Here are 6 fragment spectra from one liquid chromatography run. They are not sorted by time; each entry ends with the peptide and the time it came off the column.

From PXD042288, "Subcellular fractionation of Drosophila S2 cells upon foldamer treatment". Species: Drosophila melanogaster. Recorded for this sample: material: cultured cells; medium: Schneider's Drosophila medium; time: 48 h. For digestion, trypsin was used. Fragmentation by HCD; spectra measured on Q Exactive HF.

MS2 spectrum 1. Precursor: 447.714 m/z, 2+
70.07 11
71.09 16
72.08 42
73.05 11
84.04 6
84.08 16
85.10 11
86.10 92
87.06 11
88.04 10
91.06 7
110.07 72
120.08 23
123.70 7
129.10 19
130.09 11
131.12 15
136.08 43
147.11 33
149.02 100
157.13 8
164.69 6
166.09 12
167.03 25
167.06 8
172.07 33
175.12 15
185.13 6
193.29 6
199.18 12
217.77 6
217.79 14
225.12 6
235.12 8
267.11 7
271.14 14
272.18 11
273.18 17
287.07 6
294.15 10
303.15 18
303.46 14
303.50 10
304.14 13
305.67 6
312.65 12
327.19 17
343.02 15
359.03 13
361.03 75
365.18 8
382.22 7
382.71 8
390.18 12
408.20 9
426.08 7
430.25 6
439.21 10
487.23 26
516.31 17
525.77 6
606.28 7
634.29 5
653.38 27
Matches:
* NGVHPSHF: secure
What each peak is: 70.07: immonium P | 72.08: immonium V | 87.06: a1 | 110.07: immonium H | 120.08: immonium F | 166.09: y1 | 172.07: b2 | 271.14: b3 | 303.15: y2 | 312.65: y5(2+) | 365.18: b7(2+) | 390.18: y3 | 408.20: b4 | 487.23: y4 | 606.28: y5-H2O
Recorded at 24.7 min

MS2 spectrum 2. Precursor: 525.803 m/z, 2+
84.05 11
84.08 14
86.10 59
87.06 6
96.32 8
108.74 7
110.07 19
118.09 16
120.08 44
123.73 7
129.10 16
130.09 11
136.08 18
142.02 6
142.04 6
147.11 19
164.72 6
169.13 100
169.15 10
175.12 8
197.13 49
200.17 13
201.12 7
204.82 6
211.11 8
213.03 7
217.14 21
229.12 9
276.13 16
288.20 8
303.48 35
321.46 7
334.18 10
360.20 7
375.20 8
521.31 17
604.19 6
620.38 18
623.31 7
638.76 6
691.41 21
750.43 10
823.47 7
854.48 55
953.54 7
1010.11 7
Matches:
* PVYAVFQVK: secure
What each peak is: 84.05: immonium Q-NH3 | 84.08: immonium K-NH3 | 120.08: immonium F | 129.10: y1-H2O | 130.09: y1-NH3 | 136.08: immonium Y | 147.11: y1 | 169.13: a2 | 197.13: b2 | 276.13: internal-FQ | 334.18: internal-VYA | 360.20: b3 | 375.20: internal-VFQ | 521.31: y4 | 620.38: y5 | 691.41: y6 | 854.48: y7 | 953.54: y8
Recorded at 47.2 min

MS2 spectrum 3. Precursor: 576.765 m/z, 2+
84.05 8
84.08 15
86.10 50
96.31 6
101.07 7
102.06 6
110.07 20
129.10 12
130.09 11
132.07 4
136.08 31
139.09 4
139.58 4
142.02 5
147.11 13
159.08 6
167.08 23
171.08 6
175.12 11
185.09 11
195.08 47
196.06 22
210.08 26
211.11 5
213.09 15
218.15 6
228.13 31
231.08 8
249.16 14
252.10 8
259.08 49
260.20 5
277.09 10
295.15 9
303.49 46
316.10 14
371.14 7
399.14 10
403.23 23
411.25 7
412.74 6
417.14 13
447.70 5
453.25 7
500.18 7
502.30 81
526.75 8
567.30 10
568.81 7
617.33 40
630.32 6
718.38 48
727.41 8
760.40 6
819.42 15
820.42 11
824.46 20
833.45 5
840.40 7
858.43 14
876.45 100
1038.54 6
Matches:
* EM[+15.9949]GTTDVRID: secure
What each peak is: 84.05: immonium E-H2O | 86.10: immonium L/I | 102.06: a1 | 159.08: internal-GT | 213.09: b2-CH4SO | 259.08: b2-H2O | 277.09: b2 | 316.10: b3-H2O | 403.23: y3 | 417.14: b4-H2O | 502.30: y4 | 617.33: y5 | 718.38: y6 | 819.42: y7 | 876.45: y8
Recorded at 31.7 min

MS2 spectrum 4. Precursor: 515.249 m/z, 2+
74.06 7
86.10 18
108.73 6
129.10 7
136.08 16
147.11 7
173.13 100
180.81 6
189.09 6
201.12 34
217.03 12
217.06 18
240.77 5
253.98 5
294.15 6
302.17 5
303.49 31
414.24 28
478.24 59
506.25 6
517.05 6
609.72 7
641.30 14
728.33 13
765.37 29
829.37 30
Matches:
* SLTSYPSM[+15.9949]K: secure
What each peak is: 74.06: immonium T | 86.10: immonium L/I | 129.10: y1-H2O | 136.08: immonium Y | 147.11: y1 | 173.13: a2 | 189.09: internal-TS | 201.12: b2 | 294.15: y2 | 302.17: b3 | 414.24: y4-CH4SO | 478.24: y4 | 506.25: parent-H2O(2+) | 641.30: y5 | 728.33: y6 | 765.37: y7-CH4SO | 829.37: y7
Recorded at 28.9 min

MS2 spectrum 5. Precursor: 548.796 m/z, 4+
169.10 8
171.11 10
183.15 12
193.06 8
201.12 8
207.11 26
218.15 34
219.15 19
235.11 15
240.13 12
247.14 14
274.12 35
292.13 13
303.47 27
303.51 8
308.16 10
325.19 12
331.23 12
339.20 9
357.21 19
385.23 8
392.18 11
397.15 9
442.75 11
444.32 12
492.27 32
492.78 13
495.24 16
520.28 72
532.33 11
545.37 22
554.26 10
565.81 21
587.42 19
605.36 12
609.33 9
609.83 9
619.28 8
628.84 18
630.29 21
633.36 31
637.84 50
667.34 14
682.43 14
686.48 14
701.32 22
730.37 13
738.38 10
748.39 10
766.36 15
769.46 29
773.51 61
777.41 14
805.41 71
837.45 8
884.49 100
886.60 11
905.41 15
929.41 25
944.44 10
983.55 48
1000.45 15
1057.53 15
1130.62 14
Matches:
* KVEYIN[+0.9840]GLGSFVDSHTLLAK: secure
What each peak is: 171.11: internal-GL | 201.12: y2-NH3 | 207.11: internal-SF-CO | 218.15: y2 | 219.15: internal-FV-CO | 235.11: internal-SF | 247.14: internal-FV | 274.12: internal-GSF-H2O | 292.13: internal-GSF | 331.23: y3 | 339.20: b3-H2O | 357.21: b3 | 385.23: y7(2+) | 392.18: internal-VEY | 442.75: y8(2+) | 444.32: y4 | 520.28: b4 | 545.37: y5 | 565.81: y10(2+) | 605.36: a5 | 609.33: y11(2+) | 609.83: y11(2+)+i | 628.84: y12-H2O(2+) | 633.36: b5 | 637.84: y12(2+) | 682.43: y6 | 748.39: b6 | 769.46: y7 | 777.41: a7 | 805.41: b7 | 884.49: y8 | 983.55: y9 | 1130.62: y10
Recorded at 54.6 min

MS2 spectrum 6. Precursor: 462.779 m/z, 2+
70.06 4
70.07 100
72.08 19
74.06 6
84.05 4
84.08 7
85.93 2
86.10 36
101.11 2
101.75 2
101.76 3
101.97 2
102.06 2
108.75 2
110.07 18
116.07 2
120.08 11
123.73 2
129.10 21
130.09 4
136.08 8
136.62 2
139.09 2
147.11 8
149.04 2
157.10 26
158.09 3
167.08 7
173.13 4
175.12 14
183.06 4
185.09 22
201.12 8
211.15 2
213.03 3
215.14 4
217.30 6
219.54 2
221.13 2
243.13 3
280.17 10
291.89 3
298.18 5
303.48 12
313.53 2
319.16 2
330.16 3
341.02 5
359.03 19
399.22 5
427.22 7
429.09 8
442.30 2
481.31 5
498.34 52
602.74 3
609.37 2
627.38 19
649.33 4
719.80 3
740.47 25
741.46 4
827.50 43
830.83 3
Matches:
* PSLEPLLR: secure
What each peak is: 70.07: immonium P | 84.05: immonium E-H2O | 86.10: immonium L/I | 102.06: immonium E | 157.10: a2 | 158.09: y1-NH3 | 167.08: b2-H2O | 173.13: internal-SL-CO | 175.12: y1 | 185.09: b2 | 201.12: internal-SL | 211.15: internal-PL | 215.14: internal-LE-CO | 243.13: internal-LE | 280.17: b3-H2O | 298.18: b3 | 330.16: internal-SLE | 399.22: a4 | 427.22: b4 | 481.31: y4-NH3 | 498.34: y4 | 609.37: y5-H2O | 627.38: y5 | 740.47: y6 | 827.50: y7
Recorded at 45.5 min